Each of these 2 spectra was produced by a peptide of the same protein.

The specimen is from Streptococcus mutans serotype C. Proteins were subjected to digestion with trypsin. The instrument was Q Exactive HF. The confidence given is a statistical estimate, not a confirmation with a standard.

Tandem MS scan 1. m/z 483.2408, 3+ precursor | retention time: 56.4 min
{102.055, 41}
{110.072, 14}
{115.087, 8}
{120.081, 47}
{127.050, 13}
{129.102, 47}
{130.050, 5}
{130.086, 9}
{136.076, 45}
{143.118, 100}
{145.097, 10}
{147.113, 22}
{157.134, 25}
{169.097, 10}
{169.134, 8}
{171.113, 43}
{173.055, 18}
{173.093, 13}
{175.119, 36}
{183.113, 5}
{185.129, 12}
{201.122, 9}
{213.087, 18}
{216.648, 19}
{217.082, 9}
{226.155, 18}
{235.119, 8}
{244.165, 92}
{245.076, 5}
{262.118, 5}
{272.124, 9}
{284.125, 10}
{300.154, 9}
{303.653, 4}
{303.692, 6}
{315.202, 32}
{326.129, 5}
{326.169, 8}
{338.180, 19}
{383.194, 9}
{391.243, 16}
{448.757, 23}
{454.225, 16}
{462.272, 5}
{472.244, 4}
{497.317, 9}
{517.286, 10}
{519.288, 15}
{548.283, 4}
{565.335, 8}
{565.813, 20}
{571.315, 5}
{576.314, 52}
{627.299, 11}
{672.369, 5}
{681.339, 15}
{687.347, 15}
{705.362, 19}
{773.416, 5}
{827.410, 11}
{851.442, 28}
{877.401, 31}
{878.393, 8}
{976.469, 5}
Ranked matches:
* GLETAVGDEGGFAPK (almost certain)
Fragment assignments:
| m/z | ion |
|---|---|
| 102.055 | Imm-E |
| 120.081 | Imm-F |
| 129.102 | y1-H2O+ |
| 130.086 | y1-NH3+ |
| 143.118 | a2+ |
| 145.097 | int(TA-CO) |
| 147.113 | y1+ |
| 169.097 | int(AP) |
| 171.113 | b2+ |
| 173.055 | int(GD) |
| 173.093 | int(TA) |
| 217.082 | int(DE-CO) |
| 226.155 | y2-H2O+ |
| 244.165 | y2+ |
| 245.076 | int(DE) |
| 262.118 | int(GGF) |
| 272.124 | int(VGD) |
| 300.154 | b3+ |
| 315.202 | y3+ |
| 383.194 | b4-H2O+ |
| 454.225 | b5-H2O+ |
| 462.272 | y4+ |
| 472.244 | b5+ |
| 519.288 | y5+ |
| 571.315 | b6+ |
| 576.314 | y6+ |
| 687.347 | y7-H2O+ |
| 705.362 | y7+ |
| 877.401 | y9+ |
| 976.469 | y10+ |

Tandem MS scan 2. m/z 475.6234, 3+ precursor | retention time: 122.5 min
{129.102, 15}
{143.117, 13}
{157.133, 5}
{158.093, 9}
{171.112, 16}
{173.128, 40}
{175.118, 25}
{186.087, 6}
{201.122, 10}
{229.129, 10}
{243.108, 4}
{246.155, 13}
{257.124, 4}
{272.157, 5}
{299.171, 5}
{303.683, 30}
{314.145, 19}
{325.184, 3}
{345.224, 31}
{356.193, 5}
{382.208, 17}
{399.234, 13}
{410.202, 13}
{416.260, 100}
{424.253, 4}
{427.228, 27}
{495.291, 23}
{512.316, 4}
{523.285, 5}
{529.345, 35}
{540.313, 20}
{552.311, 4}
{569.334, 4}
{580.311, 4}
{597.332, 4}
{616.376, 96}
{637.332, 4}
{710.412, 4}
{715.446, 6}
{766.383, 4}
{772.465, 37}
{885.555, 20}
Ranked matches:
* LGANAILGVSIAVAR (almost certain)
Fragment assignments:
| m/z | ion |
|---|---|
| 143.117 | a2+ |
| 158.093 | y1-NH3+ |
| 171.112 | b2+ |
| 173.128 | int(SI-CO) |
| 175.118 | y1+ |
| 186.087 | int(AN) |
| 201.122 | int(SI) |
| 229.129 | y2-NH3+ |
| 243.108 | int(GAN) |
| 246.155 | y2+ |
| 257.124 | int(ANA) |
| 272.157 | int(SIA) |
| 299.171 | int(NAI) |
| 314.145 | int(GANA) |
| 345.224 | y3+ |
| 356.193 | b4+ |
| 399.234 | y4-NH3+ |
| 410.202 | b5-NH3+ |
| 416.260 | y4+ |
| 427.228 | b5+ |
| 512.316 | y5-NH3+ |
| 523.285 | b6-NH3+ |
| 529.345 | y5+ |
| 540.313 | b6+ |
| 616.376 | y6+ |
| 710.412 | b8+ |
| 715.446 | y7+ |
| 772.465 | y8+ |
| 885.555 | y9+ |

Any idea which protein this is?
Enolase (eno, Q8DTS9).

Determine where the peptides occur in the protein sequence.
LGANAILGVSIAVAR (106-120), GLETAVGDEGGFAPK (197-211).

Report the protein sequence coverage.
30 out of 432 residues (7%).